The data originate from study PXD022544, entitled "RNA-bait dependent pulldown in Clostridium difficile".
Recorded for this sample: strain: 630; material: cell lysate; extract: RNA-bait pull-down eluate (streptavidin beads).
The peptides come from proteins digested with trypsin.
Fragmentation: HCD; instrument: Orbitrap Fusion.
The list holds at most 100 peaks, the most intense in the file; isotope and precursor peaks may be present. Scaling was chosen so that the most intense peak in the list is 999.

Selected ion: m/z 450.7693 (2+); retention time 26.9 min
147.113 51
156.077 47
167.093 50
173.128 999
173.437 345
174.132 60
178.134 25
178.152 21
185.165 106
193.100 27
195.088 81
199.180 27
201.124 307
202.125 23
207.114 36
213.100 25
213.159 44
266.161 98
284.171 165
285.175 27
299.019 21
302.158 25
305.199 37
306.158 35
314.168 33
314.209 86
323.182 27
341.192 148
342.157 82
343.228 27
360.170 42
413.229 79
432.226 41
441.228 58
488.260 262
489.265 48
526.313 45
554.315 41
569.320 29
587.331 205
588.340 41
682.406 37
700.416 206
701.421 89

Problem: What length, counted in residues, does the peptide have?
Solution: 8 residues.

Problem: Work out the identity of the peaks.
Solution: 147.113 [y1], 284.171 [y2], 341.192 [y3], 488.260 [y4], 587.331 [y5], 700.416 [y6], 201.124 [b2], 314.209 [b3], 266.161 [y2-H2O], 323.182 [y3-H2O], 173.128 [a2], 167.093 [int(GH-CO)], 185.165 [int(LV-CO)], 195.088 [int(GH)], 213.159 [int(LV)], 342.157 [int(FGH)], 441.228 [int(VFGH)], 174.132 [a2+i], 202.125 [b2+i], 285.175 [y2+i], 489.265 [y4+i], 701.421 [y6+i]

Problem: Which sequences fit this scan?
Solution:
#1 SLLVFGHK (0.99)

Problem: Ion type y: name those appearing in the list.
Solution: y1, y2, y3, y4, y5 and y6.

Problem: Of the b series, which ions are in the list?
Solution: b2 and b3.

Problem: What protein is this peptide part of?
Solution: inorganic diphosphatase (ppaC, Q18D73), residues 2 to 9.